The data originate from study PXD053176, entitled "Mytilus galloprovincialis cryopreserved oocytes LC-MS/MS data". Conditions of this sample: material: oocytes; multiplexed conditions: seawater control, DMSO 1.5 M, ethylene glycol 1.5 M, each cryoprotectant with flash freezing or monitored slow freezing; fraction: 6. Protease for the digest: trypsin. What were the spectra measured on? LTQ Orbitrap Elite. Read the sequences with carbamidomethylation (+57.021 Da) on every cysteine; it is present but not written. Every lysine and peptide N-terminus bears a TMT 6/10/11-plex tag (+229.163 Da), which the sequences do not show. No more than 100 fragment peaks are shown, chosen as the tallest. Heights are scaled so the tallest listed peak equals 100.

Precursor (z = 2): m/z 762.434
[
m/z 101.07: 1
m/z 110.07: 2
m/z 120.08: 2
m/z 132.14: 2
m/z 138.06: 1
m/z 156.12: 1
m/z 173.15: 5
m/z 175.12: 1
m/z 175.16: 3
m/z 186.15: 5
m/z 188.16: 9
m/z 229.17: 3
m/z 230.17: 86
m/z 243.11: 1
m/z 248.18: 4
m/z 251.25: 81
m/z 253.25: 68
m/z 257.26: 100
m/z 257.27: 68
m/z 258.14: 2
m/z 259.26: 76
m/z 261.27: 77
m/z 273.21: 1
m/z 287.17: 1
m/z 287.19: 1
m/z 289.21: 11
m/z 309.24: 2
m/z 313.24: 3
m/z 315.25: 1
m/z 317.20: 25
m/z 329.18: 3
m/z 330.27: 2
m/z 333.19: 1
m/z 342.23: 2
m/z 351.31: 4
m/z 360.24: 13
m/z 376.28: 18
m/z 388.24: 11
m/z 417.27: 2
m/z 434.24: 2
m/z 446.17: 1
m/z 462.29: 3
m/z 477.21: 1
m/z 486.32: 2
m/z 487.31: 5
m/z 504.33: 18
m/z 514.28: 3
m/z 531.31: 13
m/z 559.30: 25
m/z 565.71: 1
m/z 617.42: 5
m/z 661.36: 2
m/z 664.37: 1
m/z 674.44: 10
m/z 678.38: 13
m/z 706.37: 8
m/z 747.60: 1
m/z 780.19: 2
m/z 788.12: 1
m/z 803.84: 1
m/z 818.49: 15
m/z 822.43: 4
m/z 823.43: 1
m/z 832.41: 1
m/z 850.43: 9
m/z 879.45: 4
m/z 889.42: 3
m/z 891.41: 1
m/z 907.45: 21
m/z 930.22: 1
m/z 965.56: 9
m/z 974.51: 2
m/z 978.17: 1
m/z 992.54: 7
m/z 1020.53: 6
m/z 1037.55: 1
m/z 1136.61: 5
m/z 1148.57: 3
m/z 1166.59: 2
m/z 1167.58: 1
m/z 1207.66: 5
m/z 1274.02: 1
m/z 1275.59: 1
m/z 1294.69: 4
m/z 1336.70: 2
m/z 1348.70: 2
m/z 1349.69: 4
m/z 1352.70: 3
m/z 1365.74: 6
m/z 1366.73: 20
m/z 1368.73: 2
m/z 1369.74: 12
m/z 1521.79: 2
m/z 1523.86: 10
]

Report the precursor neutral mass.
Take the m/z, subtract 1.00728, multiply what remains by 2, and you get 1522.853 Da.

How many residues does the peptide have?
The peptide has 11 residues.

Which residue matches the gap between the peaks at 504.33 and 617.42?
The residue matching the gap of 113.09 is leucine or isoleucine (L/I), residue mass 113.08.

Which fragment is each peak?
y1+ +K 376.28
y2+ +Q 504.33
y3+ +I 617.42
y4+ +G 674.44
y6+ +GS 818.49
y7+ +F 965.56
y10+ +AGN 1207.66
b1+ +S 317.20
b2+ +A 388.24
b4+ +GN 559.30
b5+ +F 706.37
b7+ +GS 850.43
b8+ +G 907.45
b9+ +I 1020.53
y2-H2O+ 486.32
y2-NH3+ 487.31
b7-H2O+ 832.41
a1+ 289.21
a2+ 360.24
a3+ 417.27
a4+ 531.31
a5+ 678.38
a7+ 822.43
a8+ 879.45
a9+ 992.54
precursor+ 1523.86
int. AGN 243.11
int. SGI 258.14
imm. Q 101.07
imm. F 120.08
cleaved tag 230.17

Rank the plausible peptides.
1. SAGNFGSGIQK 0.99

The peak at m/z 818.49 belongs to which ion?
Ion y6+ is the peak at m/z 818.49: the last 6 residues (GSGIQK), charge 1+.

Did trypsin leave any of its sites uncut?
No missed cleavages.

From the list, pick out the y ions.
y1, y2, y3, y4, y6, y7 and y10.

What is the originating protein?
Tetraspanin (MGAL_10B020268, A0A8B6F9D7), residues 236 to 246.